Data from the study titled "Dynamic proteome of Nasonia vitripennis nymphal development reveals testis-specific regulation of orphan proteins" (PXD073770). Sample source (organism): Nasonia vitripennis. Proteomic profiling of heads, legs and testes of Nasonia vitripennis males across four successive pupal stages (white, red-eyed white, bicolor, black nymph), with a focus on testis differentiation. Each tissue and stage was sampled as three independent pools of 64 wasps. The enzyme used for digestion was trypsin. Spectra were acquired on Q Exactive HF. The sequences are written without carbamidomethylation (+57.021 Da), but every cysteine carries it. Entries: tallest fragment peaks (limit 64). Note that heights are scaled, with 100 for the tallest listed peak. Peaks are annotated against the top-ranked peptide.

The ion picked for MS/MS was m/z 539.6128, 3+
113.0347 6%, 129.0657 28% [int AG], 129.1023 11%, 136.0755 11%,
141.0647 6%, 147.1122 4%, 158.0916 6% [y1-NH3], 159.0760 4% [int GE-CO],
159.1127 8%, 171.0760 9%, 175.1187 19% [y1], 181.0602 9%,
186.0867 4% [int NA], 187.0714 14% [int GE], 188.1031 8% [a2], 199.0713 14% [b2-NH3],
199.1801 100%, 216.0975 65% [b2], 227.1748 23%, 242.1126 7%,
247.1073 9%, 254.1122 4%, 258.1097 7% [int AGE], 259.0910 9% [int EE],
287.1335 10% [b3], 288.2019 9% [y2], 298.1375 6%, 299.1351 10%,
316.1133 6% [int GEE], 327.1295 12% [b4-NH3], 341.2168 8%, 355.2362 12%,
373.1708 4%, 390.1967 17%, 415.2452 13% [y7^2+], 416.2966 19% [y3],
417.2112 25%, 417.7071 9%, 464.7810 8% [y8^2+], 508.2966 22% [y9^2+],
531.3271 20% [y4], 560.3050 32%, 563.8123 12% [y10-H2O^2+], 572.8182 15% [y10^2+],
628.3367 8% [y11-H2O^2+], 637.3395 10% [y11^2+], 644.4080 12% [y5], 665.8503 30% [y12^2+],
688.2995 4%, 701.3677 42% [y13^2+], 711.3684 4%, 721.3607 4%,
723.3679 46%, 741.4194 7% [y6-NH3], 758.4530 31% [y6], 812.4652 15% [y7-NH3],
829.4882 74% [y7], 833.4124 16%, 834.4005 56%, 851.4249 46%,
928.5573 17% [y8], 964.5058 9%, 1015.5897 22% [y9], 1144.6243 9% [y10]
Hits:
1. TNAGEESVANLDKIR (99%)
PTMs: none
Formula: C66H113N21O26
Monoisotopic mass: 1615.8166 Da
Explained intensity: 54%
Bonds covered: 13 of 14
From protein: Succinate dehydrogenase [ubiquinone] flavoprotein subunit, mitochondrial (100119074, A0A7M6UDF0)
Species: Nasonia vitripennis
Precursor neutral mass: 1615.817 Da
Residues the ladder does not order: T1-N2
Likely interfering peptide: LIQYGLNEK, 2+, precursor 539.30. Ions: y1 147.1122, b2 227.1748, b3 355.2362, y3 390.1967, y5 560.3050, y6 723.3679, y7 851.4249, y8 964.5058